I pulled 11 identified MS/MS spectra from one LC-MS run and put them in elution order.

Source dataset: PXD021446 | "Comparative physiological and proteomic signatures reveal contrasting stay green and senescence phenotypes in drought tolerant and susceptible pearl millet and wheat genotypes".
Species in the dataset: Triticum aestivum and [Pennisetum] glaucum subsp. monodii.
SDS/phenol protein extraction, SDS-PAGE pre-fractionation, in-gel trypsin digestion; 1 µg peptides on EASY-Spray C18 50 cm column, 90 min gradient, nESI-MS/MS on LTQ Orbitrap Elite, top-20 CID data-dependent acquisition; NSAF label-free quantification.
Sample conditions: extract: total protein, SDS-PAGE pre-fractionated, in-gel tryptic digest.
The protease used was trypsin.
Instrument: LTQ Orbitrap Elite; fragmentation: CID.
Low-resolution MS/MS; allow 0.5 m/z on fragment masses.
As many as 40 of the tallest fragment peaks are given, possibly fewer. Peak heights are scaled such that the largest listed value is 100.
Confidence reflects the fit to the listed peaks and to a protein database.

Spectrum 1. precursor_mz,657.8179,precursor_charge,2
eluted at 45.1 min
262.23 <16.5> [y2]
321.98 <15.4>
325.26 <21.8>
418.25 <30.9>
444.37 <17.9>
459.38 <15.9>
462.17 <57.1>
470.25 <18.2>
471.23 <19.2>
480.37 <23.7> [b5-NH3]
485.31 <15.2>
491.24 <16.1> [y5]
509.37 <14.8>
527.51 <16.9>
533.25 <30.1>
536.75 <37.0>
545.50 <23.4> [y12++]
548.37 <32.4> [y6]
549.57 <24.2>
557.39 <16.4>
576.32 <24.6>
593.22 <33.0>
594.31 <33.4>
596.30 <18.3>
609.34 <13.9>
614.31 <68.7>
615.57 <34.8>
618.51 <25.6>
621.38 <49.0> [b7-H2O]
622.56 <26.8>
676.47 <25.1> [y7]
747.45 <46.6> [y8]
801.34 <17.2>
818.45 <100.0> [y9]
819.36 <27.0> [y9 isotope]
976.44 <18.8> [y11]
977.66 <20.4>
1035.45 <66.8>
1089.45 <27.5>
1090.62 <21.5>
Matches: {"QPIGTAAQGGGDDK": "very strong"}
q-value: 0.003

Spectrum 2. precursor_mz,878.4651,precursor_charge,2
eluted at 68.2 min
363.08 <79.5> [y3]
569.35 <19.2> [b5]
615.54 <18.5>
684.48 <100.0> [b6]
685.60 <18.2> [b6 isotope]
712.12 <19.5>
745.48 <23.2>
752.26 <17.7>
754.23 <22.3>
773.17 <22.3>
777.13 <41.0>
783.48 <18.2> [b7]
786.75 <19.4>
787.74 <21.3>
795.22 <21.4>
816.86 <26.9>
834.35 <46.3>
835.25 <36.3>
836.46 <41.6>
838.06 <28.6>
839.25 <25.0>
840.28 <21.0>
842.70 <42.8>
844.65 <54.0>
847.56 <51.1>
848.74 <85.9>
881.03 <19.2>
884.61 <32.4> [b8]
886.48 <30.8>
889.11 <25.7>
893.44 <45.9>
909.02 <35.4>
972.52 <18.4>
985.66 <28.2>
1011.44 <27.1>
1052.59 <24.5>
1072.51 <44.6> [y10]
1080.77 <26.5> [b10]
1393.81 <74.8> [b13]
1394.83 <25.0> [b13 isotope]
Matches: {"IGRIEDVTPVPTDSTR": "strong"}
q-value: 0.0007

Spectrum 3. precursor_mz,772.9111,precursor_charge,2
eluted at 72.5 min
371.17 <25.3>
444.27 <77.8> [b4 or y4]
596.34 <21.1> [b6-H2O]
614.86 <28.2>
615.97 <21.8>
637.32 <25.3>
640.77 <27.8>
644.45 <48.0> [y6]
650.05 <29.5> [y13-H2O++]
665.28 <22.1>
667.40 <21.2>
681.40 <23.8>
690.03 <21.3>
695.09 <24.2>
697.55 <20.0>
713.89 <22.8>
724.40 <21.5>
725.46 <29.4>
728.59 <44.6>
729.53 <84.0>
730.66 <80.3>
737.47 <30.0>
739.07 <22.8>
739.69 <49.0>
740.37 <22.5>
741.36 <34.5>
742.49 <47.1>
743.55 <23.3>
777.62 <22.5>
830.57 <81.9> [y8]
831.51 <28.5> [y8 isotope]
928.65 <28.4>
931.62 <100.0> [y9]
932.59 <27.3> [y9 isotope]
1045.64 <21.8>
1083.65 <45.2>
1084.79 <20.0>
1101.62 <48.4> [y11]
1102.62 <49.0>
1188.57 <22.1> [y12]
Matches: {"IDQSGLTGESLPVTK": "strong"}
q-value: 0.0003

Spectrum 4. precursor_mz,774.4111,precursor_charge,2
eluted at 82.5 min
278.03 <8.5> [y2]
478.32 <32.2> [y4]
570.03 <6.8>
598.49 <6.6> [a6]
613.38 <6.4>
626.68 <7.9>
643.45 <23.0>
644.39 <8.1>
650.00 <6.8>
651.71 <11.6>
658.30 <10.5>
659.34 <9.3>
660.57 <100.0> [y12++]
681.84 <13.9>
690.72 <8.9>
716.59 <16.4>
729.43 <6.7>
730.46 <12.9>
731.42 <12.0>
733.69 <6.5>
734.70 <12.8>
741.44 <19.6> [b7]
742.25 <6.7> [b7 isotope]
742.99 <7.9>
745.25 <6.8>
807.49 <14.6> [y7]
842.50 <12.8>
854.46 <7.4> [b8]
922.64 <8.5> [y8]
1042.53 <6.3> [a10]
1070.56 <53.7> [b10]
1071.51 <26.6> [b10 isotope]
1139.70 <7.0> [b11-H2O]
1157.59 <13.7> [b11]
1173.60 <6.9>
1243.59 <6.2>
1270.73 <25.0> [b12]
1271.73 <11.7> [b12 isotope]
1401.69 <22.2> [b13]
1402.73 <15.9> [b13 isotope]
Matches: {"LDLAGRDLTDSLMK": "very strong"}
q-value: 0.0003

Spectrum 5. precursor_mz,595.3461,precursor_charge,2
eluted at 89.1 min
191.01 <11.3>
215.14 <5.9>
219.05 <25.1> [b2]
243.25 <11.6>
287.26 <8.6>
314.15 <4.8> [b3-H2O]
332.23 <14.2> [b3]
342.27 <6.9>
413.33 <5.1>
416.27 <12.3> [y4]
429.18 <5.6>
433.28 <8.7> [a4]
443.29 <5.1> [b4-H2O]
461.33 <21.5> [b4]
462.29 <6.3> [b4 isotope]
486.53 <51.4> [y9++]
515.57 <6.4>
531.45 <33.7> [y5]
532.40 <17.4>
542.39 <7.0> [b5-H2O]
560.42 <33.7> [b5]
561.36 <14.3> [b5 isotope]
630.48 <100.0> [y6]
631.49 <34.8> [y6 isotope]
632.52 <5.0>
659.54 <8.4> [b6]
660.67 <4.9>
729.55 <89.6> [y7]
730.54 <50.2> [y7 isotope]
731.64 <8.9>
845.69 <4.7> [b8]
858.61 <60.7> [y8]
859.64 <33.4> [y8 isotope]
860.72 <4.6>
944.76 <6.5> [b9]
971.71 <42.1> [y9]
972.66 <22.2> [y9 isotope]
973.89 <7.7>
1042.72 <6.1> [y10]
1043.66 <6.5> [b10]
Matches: {"FALEVVDAVVK": "very strong"}
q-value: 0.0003

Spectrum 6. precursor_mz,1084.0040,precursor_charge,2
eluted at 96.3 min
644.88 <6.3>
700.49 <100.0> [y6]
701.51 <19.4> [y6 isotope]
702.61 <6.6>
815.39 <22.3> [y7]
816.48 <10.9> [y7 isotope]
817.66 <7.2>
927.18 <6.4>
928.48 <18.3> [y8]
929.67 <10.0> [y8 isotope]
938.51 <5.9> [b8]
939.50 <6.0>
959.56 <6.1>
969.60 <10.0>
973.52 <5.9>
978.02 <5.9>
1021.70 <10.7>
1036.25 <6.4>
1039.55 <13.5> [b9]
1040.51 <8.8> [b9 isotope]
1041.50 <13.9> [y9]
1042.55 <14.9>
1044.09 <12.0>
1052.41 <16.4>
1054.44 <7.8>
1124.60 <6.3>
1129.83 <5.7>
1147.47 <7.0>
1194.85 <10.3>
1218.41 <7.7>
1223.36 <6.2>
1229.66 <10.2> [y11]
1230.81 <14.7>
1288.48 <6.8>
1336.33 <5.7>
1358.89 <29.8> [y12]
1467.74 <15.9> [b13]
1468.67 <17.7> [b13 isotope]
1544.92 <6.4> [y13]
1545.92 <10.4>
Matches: {"GM[Oxidation]TGM[Oxidation]LWETSLLDPEEGIR": "strong"}
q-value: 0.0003

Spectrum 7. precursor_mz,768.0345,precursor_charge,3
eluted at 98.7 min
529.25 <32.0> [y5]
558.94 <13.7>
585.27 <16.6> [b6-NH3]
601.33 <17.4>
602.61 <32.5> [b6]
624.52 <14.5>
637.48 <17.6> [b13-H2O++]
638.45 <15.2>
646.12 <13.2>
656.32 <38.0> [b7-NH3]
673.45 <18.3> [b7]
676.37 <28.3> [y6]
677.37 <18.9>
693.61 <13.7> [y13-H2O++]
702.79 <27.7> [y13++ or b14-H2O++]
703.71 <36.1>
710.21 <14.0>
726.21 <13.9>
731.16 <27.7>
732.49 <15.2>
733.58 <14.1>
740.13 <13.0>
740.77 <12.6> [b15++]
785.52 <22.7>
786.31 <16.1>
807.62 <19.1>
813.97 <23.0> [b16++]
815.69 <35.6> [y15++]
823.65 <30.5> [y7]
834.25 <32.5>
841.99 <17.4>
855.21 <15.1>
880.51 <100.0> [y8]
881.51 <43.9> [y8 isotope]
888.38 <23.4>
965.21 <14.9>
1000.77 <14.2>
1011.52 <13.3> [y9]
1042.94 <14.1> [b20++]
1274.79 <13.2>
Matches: {"ATIANMAPEYGATMGFFPVDAK": "strong"}
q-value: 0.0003

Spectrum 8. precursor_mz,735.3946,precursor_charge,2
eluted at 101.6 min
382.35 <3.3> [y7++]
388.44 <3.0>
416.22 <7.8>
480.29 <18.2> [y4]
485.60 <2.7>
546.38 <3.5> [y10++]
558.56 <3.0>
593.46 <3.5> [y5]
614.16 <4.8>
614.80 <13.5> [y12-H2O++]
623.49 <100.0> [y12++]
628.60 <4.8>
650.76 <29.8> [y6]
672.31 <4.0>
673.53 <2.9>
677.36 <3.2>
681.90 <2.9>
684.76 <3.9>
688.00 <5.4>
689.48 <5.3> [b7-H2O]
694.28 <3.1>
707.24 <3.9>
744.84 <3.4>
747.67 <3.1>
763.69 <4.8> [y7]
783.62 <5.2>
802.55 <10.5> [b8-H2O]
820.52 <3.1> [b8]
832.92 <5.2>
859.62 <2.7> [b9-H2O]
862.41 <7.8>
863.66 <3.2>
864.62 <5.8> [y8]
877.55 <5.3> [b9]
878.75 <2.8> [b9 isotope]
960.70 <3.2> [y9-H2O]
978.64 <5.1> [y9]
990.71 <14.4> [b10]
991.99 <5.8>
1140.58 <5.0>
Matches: {"[Gln->pyro-Glu]-QLPGLNTLGISM[Oxidation]AR": "very strong"}
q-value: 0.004

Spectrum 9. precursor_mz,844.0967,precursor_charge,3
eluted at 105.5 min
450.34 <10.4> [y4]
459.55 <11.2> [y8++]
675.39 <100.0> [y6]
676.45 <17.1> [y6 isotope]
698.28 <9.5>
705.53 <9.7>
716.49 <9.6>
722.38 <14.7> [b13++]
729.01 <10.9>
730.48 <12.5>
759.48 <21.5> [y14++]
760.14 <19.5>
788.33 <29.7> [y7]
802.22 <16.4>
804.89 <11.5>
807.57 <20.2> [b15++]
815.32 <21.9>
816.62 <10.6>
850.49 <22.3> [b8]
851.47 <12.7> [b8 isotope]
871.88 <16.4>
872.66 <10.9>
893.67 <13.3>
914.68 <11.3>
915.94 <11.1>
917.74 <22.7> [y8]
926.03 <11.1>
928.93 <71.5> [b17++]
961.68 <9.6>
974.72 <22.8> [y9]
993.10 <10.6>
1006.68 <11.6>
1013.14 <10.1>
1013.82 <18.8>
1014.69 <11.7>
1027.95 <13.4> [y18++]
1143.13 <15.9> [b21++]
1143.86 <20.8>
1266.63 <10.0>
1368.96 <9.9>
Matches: {"FQGGSPYIYPLYGLGELPQGFAR": "strong"}
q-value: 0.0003

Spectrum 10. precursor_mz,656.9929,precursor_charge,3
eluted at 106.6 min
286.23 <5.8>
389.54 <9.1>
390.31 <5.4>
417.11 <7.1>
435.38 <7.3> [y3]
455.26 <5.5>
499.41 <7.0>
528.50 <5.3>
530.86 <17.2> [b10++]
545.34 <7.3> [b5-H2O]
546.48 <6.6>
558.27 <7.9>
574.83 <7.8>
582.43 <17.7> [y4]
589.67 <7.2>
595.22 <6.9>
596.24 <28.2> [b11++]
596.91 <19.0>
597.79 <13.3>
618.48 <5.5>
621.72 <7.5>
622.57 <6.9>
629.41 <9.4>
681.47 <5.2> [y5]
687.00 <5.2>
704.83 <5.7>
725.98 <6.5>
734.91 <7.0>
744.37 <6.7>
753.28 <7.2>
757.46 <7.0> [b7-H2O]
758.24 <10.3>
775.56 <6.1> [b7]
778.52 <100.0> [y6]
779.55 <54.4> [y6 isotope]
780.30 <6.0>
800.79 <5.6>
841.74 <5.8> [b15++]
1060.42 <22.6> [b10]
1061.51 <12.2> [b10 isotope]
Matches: {"EGNFDLVGNNMPVFFIR": "strong"}
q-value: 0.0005

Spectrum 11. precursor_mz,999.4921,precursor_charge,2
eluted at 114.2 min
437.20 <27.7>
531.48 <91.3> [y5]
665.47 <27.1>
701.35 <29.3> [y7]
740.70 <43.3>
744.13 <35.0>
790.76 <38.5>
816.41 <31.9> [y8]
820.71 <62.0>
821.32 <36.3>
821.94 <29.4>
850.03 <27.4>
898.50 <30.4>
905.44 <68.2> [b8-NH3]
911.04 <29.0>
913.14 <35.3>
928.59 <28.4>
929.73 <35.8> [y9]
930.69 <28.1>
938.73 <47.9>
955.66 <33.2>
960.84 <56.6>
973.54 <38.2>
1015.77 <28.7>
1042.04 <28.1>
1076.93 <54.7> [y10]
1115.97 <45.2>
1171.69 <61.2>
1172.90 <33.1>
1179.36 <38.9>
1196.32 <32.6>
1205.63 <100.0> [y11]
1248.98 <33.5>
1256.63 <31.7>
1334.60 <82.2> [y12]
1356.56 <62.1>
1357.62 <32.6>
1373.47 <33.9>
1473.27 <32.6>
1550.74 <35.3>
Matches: {"GDYLNTEEFIDAVAAELK": "strong"}
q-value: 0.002